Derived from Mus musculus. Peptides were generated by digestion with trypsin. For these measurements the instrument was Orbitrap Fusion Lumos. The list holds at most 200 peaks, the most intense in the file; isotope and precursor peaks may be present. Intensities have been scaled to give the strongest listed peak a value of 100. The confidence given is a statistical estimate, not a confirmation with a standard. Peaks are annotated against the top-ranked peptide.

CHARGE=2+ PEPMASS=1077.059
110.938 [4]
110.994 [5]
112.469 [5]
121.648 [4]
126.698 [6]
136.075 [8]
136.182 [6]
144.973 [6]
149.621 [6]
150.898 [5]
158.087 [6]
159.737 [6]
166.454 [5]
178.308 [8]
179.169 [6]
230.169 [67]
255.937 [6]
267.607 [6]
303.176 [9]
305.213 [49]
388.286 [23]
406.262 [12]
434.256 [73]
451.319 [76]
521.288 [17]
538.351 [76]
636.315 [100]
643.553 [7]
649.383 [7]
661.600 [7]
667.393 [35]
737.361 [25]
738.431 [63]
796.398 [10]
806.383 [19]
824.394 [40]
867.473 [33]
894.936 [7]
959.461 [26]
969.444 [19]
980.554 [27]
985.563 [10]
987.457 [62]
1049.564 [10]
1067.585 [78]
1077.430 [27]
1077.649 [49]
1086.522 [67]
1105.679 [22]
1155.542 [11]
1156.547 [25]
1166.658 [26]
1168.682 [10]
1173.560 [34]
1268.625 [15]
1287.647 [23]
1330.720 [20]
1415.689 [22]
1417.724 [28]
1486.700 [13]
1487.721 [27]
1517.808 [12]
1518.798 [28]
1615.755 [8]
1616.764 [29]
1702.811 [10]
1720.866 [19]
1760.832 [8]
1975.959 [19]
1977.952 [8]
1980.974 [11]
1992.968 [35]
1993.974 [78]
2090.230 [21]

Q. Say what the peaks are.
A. 451.319 y1 +K[+304.2071], 538.351 y2 +S, 667.393 y3 +E, 738.431 y4 +A, 867.473 y5 +E, 980.554 y6 +L, 1067.585 y7 +S, 1166.658 y8 +V, 1517.808 y11 +TSY, 434.256 b1 +[+304.2071]-E, 521.288 b2 +S, 636.315 b3 +D, 737.361 b4 +T, 824.394 b5 +S, 987.457 b6 +Y, 1086.522 b7 +V, 1173.560 b8 +S, 1415.689 b10 +LE, 1615.755 b12 +AE, 649.383 y3-18, 806.383 b5-18, 969.444 b6-18, 1155.542 b8-18, 1268.625 b9-18, 406.262 a1, 796.398 a5, 959.461 a6, 136.075 immonium Y, 305.213 cleaved tag

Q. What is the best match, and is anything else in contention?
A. [+304.2071]-ESDTSYVSLEAESK[+304.2071] [99%]